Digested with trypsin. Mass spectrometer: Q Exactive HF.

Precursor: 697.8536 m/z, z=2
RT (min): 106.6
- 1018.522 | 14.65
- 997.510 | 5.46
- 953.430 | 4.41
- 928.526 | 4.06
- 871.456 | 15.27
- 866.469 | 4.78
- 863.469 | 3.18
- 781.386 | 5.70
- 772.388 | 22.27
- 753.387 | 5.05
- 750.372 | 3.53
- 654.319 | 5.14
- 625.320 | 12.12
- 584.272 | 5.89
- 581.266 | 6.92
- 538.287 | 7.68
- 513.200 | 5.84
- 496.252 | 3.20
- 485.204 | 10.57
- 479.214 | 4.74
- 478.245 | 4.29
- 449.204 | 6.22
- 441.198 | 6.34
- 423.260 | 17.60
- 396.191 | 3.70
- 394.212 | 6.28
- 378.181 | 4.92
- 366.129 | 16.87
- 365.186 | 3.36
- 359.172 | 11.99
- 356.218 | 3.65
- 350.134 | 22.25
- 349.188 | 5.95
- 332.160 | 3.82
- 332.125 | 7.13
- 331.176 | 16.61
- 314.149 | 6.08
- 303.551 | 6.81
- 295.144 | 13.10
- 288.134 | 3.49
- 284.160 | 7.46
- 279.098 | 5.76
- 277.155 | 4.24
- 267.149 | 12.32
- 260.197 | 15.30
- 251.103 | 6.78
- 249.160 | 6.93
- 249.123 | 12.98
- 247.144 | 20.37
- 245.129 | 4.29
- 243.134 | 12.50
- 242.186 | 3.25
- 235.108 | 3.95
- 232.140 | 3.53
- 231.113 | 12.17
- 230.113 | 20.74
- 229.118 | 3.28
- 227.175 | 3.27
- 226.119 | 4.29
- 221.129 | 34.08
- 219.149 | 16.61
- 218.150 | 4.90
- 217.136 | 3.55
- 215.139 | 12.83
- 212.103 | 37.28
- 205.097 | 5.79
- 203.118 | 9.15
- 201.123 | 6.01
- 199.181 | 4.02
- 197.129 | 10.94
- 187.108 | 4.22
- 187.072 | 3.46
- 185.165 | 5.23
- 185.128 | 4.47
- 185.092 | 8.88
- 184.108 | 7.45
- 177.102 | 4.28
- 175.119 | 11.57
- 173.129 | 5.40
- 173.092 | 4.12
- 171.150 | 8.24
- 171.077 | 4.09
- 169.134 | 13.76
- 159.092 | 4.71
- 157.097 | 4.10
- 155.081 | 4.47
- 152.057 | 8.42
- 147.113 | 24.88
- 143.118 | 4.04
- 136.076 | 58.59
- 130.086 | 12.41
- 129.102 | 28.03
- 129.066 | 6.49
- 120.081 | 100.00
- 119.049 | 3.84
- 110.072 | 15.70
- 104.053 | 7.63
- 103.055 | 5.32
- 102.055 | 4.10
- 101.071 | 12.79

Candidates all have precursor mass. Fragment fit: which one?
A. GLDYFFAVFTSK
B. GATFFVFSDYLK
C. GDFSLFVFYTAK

Option B. How many b and y ions match? 2 for A, 10 for B and 3 for C.

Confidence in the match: very high
Assigned peaks: 120.08 is Imm-F; 136.08 is Imm-Y; 212.10 is b3-H2O; 129.10 is y1-H2O; 147.11 is y1; 772.39 is y6; 350.13 is FSD internal; 230.11 is b3; 423.26 is y3; 366.13 is SDY internal; 260.20 is y2; 871.46 is y7; 1018.52 is y8; 101.07 is a2; 130.09 is y1-NH3; 625.32 is y5; 359.17 is b4-H2O; 538.29 is y4; 332.13 is FSD-H2O internal; 129.07 is b2; 394.21 is FFV internal; 449.20 is VFSD internal; 513.20 is FSDY internal; 378.18 is y6-NH3(2+); 479.21 is SDYL internal; 396.19 is TFF internal; 242.19 is y2-H2O